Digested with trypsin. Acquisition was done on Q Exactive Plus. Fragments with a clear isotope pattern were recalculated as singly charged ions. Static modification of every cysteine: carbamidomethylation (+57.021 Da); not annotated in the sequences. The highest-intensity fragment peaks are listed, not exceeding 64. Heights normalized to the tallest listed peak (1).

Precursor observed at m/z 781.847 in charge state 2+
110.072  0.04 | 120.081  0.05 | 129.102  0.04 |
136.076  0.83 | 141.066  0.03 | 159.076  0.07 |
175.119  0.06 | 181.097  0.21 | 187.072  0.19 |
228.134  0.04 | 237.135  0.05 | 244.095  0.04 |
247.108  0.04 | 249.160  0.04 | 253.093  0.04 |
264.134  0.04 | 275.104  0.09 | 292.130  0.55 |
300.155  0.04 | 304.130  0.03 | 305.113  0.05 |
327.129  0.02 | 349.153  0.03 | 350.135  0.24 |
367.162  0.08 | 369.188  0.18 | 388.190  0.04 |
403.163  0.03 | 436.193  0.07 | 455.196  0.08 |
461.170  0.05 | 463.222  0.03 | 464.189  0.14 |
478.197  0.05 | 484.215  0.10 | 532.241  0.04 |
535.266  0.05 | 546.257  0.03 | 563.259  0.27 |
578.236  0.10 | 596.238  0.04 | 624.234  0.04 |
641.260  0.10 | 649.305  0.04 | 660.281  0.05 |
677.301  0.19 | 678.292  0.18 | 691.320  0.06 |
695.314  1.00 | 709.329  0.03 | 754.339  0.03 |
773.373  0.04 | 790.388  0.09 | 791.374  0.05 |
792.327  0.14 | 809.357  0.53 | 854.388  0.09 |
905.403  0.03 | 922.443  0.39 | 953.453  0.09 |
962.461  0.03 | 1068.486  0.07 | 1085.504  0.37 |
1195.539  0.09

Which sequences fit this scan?
GEYQYLNPNDHVN
Probability: 0.99

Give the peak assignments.
y3 (369.188); y4 (484.215); y6 (695.314); y7 (809.357); y8 (922.443); y9 (1085.504); b2 (187.072); b3 (350.135); b4 (478.197); b5 (641.260); b6 (754.339); y6-H2O (677.301); y6-NH3 (678.292); y7-NH3 (792.327); y9-NH3 (1068.486); y10-H2O (1195.539); b4-NH3 (461.170); b5-NH3 (624.234); a2 (159.076); internal LN (228.134); internal HV (237.135); internal DH (253.093); internal YQ-CO (264.134); internal YQ (292.130); internal PND (327.129); internal YQY (455.196); internal PNDH (464.189); internal PNDHV (563.259); imm H (110.072); imm Y (136.076)

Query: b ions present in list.
b2, b3, b4, b5 and b6.